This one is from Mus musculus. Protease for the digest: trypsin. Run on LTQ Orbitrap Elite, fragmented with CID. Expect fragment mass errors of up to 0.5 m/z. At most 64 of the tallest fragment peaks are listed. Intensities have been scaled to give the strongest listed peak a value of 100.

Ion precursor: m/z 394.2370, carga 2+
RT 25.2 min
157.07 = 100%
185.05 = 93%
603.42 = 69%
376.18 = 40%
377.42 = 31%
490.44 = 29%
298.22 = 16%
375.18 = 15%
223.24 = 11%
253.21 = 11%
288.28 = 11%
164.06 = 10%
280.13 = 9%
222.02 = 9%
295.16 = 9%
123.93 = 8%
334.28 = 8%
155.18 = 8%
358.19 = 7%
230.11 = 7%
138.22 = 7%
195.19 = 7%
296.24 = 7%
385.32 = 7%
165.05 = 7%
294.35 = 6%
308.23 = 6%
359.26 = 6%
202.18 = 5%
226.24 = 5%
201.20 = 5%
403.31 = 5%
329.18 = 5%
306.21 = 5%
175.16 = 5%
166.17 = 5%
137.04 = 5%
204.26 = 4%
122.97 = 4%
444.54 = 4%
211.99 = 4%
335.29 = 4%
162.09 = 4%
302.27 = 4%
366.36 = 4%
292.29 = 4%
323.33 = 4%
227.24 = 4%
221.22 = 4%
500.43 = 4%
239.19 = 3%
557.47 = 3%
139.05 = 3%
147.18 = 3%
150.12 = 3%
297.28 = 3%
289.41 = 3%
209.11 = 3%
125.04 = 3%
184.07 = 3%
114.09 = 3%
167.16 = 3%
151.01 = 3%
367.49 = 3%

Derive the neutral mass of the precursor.
Evaluating 2 × (m/z − 1.00728) gives 786.459 Da.

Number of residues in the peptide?
The peptide has 7 residues.

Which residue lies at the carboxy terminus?
R, that is, arginine.

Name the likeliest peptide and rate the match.
IALSDIR (very likely)

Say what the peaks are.
y1	175.16
y2	288.28
y3	403.31
y4	490.44
y5	603.42
b2	185.05
b3	298.22
b5	500.43
b3-H2O	280.13
a2 or y1-H2O	157.07

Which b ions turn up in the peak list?
b2, b3 and b5.

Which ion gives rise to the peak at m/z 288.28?
That's y2 at m/z 288.28, in other words the last 2 residues (IR), charge 1+.

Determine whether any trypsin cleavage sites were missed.
No.

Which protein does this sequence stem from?
Rhotekin-2 (Rtkn2, Q14B46), residues 98 to 104.